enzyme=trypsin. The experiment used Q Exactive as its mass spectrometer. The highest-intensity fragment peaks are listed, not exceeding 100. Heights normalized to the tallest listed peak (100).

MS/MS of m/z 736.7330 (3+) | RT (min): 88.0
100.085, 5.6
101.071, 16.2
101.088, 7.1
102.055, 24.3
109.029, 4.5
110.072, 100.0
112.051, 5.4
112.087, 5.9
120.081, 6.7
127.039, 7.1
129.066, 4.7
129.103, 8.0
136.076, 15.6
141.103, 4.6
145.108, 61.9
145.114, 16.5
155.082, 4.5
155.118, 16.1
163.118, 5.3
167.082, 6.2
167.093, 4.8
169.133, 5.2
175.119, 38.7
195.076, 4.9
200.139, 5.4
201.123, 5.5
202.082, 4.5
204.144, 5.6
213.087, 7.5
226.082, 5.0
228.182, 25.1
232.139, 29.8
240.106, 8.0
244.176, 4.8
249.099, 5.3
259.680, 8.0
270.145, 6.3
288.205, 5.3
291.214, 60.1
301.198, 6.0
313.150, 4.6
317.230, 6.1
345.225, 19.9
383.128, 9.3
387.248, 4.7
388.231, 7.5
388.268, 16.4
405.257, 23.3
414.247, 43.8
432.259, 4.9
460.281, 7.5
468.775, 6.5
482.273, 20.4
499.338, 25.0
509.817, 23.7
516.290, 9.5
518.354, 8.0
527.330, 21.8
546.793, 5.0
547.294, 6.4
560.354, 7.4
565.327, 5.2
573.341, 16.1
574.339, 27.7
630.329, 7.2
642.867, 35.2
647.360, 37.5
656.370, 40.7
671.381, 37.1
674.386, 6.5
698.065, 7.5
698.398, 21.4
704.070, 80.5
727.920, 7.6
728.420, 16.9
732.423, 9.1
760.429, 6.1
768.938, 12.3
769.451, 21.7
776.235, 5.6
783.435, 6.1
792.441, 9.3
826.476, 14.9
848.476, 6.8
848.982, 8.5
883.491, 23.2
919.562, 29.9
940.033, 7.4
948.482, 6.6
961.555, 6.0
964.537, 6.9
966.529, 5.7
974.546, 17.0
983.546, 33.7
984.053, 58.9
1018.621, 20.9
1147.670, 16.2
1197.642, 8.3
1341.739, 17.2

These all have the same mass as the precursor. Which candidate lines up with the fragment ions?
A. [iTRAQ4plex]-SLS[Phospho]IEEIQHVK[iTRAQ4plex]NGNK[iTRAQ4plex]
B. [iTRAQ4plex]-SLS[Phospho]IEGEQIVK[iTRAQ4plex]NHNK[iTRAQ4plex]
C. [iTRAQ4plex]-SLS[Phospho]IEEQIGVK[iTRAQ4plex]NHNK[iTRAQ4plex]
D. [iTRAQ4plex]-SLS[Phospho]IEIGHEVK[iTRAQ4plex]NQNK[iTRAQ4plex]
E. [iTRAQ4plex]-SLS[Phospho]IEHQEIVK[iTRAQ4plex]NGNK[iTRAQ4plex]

Select D ([iTRAQ4plex]-SLS[Phospho]IEIGHEVK[iTRAQ4plex]NQNK[iTRAQ4plex]). b and y ions that find a matching peak: 7 for A, 8 for B, 8 for C, 17 for D and 7 for E.

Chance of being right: 0.99
Ions assigned: 110.072 [immonium H]; 704.070 [precursor-H3PO4³⁺]; 145.108 [whole tag]; 291.214 [y1]; 414.247 [b3-H3PO4]; 656.370 [b5-H3PO4]; 647.360 [y4]; 671.381 [y9²⁺]; 642.867 [y8²⁺]; 919.562 [y5]; 232.139 [b1]; 574.339 [y7²⁺]; 102.055 [immonium E]; 509.817 [y6²⁺]; 405.257 [y2]; 883.491 [y13-H3PO4²⁺]; 527.330 [b4-H3PO4]; 769.451 [b6-H3PO4]; 1018.621 [y6]; 482.273 [b8-H3PO4²⁺]; 345.225 [b2]; 1341.739 [y9]; 1147.670 [y7]; 101.071 [immonium Q]; 826.476 [b7-H3PO4]; 516.290 [y3-NH3]; 792.441 [y11²⁺]; 732.423 [b11-H3PO4²⁺]; 848.982 [y12²⁺]; 727.920 [y10²⁺]; 388.231 [y2-NH3]; 460.281 [y5²⁺]; 940.033 [y14-H3PO4²⁺]; 630.329 [y4-NH3]; 547.294 [b9-H3PO4²⁺ isotope]; 783.435 [y11-H2O²⁺]; 317.230 [a2]; 204.144 [a1]; 565.327 [y7-H2O²⁺]; 546.793 [b9-H3PO4²⁺]; 387.248 [y2-H2O]